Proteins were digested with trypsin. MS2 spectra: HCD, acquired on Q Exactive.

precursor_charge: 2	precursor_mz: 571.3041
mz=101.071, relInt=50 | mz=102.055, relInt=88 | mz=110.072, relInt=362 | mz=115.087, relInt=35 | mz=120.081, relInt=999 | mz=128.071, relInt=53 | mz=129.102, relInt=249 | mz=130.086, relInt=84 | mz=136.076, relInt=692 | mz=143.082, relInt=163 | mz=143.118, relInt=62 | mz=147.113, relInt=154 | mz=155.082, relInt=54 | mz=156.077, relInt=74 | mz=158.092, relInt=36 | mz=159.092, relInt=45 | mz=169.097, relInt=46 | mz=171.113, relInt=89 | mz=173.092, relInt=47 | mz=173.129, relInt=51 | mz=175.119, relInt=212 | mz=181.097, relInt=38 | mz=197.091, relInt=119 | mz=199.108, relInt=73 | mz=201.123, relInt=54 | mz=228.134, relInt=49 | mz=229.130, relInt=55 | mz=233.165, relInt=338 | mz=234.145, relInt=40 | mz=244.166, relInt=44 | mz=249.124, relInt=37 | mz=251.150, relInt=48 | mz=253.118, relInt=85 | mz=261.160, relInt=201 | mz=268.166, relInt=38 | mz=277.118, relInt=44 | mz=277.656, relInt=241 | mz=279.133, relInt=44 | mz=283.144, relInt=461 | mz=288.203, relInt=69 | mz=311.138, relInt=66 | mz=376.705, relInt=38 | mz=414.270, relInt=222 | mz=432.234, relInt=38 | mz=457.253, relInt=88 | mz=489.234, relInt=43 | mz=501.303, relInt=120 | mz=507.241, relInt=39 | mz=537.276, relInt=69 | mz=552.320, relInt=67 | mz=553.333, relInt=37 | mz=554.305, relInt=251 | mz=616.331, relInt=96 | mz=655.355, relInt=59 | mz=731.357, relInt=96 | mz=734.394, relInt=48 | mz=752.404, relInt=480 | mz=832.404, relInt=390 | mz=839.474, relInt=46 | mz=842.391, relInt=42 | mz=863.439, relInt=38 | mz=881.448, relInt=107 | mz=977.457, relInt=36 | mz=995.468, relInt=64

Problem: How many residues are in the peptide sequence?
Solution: Residues: 10.

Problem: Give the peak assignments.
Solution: immonium E = 102.055; immonium F = 120.081; y1-NH3 = 158.092; y1 = 175.119; y2-NH3 = 229.130; a2 = 233.165; b2 = 261.160; y5 2+ = 277.656; y7 2+ = 376.705; y4 = 457.253; y5-NH3 = 537.276; y5 = 554.305; y6 = 655.355; y7-H2O = 734.394; y7 = 752.404; y8-H2O = 863.439; y8 = 881.448

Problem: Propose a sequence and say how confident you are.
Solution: IFEPTPPNAR [0.99]

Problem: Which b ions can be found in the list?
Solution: b2.

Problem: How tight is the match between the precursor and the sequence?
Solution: The calculated m/z is 571.3037, so the error is +0.8 ppm.